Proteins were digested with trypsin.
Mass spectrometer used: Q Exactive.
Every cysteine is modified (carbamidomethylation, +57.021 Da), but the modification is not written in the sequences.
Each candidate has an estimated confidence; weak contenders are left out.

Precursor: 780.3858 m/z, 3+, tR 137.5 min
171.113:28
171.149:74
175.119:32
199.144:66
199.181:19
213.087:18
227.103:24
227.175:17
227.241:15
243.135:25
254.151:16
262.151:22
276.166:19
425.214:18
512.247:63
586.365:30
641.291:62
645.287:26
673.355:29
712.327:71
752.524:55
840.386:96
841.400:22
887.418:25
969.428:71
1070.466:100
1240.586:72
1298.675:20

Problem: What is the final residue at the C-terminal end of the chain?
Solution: Arginine, R.

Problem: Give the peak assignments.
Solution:
mz,ion
175.119,y1 +R
262.151,y2 +S
425.214,y3 +Y
512.247,y4 +S
641.291,y5 +E
712.327,y6 +A
840.386,y7 +Q
969.428,y8 +E
1240.586,y11 +GLT
645.287,b5
887.418,b7 +LE
171.113,internal-GL
199.181,internal-LL-CO
227.175,internal-LL
243.135,internal-EL

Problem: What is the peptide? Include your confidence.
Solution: WTDELLELVGLTEQAESYSR
Confidence: secure
Also possible: none in contention

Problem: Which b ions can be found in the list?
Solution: b5 and b7.